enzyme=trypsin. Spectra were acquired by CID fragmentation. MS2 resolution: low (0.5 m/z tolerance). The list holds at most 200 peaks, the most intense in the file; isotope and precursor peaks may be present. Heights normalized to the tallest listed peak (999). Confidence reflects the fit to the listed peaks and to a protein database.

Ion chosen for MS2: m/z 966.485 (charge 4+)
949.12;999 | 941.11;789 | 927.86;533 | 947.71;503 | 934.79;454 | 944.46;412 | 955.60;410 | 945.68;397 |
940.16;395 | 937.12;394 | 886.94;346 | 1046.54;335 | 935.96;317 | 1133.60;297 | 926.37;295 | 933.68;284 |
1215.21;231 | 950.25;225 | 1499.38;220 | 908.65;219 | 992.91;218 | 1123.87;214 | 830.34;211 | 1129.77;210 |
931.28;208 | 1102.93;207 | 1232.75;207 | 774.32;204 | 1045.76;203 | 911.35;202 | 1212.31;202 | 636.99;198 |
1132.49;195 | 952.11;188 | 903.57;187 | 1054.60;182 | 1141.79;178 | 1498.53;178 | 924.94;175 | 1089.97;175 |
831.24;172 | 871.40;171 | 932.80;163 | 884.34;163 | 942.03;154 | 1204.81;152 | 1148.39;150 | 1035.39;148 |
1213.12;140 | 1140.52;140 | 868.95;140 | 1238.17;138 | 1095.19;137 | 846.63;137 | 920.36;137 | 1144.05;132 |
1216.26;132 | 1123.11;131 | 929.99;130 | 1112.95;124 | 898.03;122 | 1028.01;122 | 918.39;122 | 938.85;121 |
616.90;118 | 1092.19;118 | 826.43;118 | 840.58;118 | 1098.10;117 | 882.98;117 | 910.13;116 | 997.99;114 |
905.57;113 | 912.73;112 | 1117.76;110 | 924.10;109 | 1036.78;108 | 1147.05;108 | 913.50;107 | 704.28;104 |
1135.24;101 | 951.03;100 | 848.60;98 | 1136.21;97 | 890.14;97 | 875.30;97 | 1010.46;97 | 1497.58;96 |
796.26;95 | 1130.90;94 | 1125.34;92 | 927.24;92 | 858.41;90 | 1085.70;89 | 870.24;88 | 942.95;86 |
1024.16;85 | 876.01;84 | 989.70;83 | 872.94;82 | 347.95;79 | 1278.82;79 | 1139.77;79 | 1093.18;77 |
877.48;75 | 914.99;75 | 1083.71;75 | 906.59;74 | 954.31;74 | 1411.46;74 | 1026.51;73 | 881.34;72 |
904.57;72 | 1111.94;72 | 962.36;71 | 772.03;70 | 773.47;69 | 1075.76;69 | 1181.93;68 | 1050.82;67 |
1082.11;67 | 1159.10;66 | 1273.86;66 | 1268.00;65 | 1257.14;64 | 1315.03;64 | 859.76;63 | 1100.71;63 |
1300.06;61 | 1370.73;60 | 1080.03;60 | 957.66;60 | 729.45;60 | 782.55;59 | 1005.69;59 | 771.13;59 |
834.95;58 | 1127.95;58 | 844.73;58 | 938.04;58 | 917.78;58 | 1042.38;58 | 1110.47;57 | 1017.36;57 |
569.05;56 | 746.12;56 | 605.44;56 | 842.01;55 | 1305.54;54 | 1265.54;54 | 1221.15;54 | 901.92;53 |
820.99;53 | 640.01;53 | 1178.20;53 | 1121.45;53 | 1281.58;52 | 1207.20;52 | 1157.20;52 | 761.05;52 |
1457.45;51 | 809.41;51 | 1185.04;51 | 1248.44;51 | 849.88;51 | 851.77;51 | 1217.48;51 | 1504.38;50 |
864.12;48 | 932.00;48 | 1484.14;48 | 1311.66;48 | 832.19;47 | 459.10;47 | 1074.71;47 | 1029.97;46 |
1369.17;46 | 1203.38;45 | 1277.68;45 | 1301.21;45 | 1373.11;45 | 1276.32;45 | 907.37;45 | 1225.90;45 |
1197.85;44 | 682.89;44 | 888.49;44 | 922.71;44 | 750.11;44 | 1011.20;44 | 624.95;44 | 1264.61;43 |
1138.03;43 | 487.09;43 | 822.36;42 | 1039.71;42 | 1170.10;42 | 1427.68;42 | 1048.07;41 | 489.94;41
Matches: not identified
Observed mass: 3861.911 Da